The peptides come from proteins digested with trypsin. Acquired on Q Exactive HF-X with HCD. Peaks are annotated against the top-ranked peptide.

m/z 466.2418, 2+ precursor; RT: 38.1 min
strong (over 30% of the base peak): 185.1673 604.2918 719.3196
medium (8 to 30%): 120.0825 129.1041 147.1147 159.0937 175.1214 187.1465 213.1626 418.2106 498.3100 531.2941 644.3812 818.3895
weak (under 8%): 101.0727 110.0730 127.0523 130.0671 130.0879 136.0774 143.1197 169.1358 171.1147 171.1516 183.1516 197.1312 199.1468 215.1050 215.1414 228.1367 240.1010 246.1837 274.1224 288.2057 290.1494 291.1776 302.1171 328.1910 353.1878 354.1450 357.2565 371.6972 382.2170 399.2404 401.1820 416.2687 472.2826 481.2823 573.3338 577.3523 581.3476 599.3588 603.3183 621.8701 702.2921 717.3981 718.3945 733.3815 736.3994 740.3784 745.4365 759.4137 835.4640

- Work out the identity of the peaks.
  719.3196 = y5, 185.1673 = a2, 604.2918 = y4, 175.1214 = y1, 818.3895 = y6, 213.1626 = b2, 159.0937 = W immonium, 418.2106 = y3, 101.0727 = Q immonium, 274.1224 = internal DW-CO, 702.2921 = y5-NH3, 328.1910 = b3, 290.1494 = y2, 302.1171 = internal DW, 401.1820 = y3-NH3, 215.1050 = internal VD

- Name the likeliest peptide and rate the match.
  LVDWQDR [99%]

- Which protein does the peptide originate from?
  Beta-ketoacyl-[acyl-carrier-protein] synthase III (fabH, A0AB35FXL7, Leuconostoc gelidum), residues 144 to 150; it is shared, with other genes numbering 1.

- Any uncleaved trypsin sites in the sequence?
  None were missed.

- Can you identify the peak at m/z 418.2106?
  Peak m/z 418.2106 -> y3: the last 3 residues (QDR), charge 1+.

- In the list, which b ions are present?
  b2 and b3.